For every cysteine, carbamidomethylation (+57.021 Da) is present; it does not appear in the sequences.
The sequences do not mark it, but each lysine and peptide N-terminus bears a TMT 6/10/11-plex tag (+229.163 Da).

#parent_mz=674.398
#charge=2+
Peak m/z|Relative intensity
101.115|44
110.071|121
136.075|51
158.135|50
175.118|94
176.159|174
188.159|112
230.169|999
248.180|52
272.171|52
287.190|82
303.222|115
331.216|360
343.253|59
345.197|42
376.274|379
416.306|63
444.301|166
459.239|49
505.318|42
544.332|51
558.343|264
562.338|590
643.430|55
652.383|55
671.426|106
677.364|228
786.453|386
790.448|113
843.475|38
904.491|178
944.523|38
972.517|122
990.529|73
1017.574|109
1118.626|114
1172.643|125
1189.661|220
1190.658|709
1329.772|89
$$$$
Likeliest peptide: TINIDGEK
Probability: 0.99
Modified residues: only the fixed ones | Chemical formula: C53[13C]8H104N12[15N]2O19 | Monoisotopic mass: 1346.7811 Da | Matched intensity: 65% | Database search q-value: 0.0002 | Order not shown by the fragments: none
Peak assignments: {"230.169": "intact tag", "303.222": "a1", "331.216": "b1", "376.274": "y1", "416.306": "a2", "444.301": "b2", "505.318": "y2", "544.332": "y3-H2O", "558.343": "b3", "562.338": "y3", "643.430": "a4", "671.426": "b4", "677.364": "y4", "786.453": "b5", "790.448": "y5", "843.475": "b6", "904.491": "y6", "944.523": "a7", "972.517": "b7", "1017.574": "y7"}

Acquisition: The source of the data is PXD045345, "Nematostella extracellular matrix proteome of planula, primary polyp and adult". Sample: Nematostella vectensis. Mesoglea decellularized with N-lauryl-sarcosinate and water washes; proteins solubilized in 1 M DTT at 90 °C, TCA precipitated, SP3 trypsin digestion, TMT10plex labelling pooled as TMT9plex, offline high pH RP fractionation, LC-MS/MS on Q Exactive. Sample conditions: material: decellularized mesoglea (extracellular matrix). Enzymatic digestion was performed using trypsin. Instrument: Q Exactive.